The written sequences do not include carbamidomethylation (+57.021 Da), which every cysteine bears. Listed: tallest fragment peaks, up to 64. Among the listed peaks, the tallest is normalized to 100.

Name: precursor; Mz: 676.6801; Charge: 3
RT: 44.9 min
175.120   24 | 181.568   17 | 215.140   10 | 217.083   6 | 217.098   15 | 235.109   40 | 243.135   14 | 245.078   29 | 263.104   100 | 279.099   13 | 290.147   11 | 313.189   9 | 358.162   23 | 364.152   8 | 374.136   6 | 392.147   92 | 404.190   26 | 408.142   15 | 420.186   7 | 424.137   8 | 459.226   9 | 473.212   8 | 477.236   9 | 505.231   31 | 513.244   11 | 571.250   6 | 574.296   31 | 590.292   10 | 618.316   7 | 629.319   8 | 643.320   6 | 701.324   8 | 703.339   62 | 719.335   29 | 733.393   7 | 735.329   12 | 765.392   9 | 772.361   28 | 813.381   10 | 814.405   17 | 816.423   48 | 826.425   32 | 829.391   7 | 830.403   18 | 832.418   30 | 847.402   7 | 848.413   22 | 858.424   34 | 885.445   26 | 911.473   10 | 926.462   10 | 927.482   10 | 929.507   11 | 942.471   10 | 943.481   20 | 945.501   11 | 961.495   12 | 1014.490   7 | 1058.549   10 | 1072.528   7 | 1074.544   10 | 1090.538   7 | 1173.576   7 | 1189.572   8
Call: AAK(+42.01)GEK(+42.01)VERPPCWIM(+15.99)R (40%); something unlisted (60%)
Fragment annotation:
175.12 → y1
313.19 → b3
629.32 → y14(3+)
733.39 → y11-CH4SO(2+)
765.39 → y11(2+)
814.41 → y6-CH4SO
826.43 → y13-CH4SO(2+)
858.42 → y13(2+)
911.47 → y14-CH4SO(2+)
943.48 → y14(2+)

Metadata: Species sampled: Saccharomyces cerevisiae. Sample conditions: material: cells; medium: medium lacking leucine and uracil. Digestion of the proteins employed trypsin. MS2 spectra: HCD, acquired on Orbitrap Eclipse.